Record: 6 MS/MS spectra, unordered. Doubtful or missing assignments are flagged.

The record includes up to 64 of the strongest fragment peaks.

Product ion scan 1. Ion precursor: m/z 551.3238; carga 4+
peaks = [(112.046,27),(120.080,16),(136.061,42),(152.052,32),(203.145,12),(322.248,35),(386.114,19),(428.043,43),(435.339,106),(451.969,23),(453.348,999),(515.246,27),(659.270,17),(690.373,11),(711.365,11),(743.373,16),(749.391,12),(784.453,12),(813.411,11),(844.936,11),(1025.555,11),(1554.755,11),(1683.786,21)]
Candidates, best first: unknown

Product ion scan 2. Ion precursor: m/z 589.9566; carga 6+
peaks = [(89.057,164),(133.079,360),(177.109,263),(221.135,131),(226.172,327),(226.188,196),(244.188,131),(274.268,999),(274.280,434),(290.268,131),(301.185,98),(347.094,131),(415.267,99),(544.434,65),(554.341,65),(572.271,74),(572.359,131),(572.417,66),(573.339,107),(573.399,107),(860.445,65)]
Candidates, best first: no peptide assigned

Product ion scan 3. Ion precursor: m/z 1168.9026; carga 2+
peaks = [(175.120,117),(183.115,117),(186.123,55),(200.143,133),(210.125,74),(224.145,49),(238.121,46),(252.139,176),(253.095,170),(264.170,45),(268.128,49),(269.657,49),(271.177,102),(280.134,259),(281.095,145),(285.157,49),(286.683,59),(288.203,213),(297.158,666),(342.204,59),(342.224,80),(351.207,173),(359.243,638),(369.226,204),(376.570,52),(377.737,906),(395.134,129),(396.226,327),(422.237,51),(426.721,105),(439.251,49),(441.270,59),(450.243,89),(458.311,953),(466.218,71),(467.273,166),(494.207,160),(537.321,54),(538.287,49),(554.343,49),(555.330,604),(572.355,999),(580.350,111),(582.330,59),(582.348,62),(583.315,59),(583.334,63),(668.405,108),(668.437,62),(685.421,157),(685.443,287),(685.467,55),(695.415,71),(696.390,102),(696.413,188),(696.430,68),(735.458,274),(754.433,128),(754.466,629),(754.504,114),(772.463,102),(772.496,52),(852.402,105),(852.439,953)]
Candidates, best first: not identified

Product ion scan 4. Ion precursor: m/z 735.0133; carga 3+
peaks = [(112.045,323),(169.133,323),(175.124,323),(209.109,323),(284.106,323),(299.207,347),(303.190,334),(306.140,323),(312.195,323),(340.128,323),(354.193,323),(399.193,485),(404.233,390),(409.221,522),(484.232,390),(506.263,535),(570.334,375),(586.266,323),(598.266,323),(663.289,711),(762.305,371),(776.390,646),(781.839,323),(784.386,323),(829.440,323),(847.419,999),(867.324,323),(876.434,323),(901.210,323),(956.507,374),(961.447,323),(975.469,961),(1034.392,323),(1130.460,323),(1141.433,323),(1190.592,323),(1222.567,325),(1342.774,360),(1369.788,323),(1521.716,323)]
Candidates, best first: unassigned

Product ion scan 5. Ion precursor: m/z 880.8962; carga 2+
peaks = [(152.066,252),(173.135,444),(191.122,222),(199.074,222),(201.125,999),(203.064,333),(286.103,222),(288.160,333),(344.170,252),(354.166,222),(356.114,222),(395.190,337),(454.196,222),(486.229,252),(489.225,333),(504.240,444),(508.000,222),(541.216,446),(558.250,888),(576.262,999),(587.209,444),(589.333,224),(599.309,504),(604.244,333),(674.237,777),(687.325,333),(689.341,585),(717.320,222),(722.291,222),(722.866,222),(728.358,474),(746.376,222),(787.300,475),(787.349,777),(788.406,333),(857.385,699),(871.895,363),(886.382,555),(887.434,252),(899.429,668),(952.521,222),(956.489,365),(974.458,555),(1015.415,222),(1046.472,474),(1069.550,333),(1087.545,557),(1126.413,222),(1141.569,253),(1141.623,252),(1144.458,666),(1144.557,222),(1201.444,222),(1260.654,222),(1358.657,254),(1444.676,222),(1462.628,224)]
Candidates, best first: {"SLSDTLEEVLSSS(ph)GEK": "possible, 55%", "SLSDTLEEVLSS(ph)SGEK": "possible, 40%"}
Too few site-determining ions to place the modification firmly.
Species: Escherichia coli
Assignments (first sequence): {"201.125": "b_2", "203.064": "int SD", "288.160": "b_3", "489.225": "y_5-H3PO4", "504.240": "b_5", "576.262": "y_6-H3PO4", "587.209": "y_5", "599.309": "b_6-H2O", "674.237": "y_6", "689.341": "y_7-H3PO4", "728.358": "b_7-H2O", "788.406": "y_8-H3PO4", "857.385": "b_8-H2O", "871.895": "parent-H2O++", "886.382": "y_8", "974.458": "b_9", "1015.415": "y_9", "1069.550": "b_10-H2O", "1087.545": "b_10", "1144.458": "y_10", "1260.654": "y_12-H3PO4"}

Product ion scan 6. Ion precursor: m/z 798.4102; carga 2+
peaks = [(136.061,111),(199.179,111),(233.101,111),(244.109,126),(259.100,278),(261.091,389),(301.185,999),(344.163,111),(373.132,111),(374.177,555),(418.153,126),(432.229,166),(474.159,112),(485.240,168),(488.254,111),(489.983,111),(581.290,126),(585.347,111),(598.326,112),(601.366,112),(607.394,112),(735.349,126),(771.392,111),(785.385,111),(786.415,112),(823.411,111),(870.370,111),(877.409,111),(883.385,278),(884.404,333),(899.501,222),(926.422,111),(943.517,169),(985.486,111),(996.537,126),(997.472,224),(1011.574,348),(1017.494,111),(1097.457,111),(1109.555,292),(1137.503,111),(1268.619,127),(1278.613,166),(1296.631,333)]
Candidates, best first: {"MELLLLS(ph)NSTLPGK": "possible, 45%", "MELLLLSNS(ph)TLPGK": "unlikely, 30%", "MELLLLSNST(ph)LPGK": "unlikely, 15%"}
Too few site-determining ions to place the modification firmly.
Species: Escherichia coli
Assignments (first sequence): {"261.091": "b_2", "301.185": "y_3", "374.177": "b_3", "883.385": "y_8", "1011.574": "y_10-H3PO4", "1109.555": "y_10", "1278.613": "b_11-NH3"}

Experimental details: Organism of origin: Escherichia coli. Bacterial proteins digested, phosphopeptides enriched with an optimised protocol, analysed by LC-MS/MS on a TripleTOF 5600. Cleavage enzyme: trypsin. The peptides were measured on TripleTOF 5600.